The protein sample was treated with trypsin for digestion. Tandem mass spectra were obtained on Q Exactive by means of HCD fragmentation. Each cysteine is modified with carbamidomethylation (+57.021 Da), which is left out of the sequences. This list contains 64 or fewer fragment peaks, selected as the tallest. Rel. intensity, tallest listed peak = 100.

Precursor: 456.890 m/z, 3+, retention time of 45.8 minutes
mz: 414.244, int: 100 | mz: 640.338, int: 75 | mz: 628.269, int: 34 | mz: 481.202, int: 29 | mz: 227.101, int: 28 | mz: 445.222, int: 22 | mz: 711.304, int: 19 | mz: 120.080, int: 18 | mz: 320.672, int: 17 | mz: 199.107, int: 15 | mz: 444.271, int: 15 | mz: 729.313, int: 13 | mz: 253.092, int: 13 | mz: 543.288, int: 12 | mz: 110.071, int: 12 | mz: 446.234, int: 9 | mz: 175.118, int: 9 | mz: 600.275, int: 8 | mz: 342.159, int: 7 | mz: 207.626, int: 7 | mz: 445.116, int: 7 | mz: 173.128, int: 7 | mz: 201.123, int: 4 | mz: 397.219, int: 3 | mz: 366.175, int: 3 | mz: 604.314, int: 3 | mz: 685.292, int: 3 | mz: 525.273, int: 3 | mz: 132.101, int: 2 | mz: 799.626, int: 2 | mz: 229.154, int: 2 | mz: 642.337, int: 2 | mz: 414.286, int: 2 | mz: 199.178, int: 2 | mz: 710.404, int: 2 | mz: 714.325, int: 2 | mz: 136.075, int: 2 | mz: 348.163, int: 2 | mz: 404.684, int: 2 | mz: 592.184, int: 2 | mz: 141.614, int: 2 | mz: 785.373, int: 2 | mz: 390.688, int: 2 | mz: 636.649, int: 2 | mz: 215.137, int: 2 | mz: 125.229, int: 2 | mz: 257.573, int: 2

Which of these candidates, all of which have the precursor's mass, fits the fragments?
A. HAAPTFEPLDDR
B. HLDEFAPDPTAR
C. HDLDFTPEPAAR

Result: C, HDLDFTPEPAAR. Ion matches (b and y): 1 for A, 2 for B and 11 for C.

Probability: 0.99
Peak labels:
y1	175.118
y4	414.244
y4^2	207.626
y5	543.288
y6	640.338
y6^2	320.672
b2	253.092
b3	366.175
b4	481.202
b5	628.269
b6	729.313
y4-NH3	397.219
y5-H2O	525.273
b3-H2O	348.163
b6-H2O	711.304
b7-H2O^2	404.684
a5	600.275
internal TP	199.107
internal PE	227.101
imm H	110.071
imm F	120.080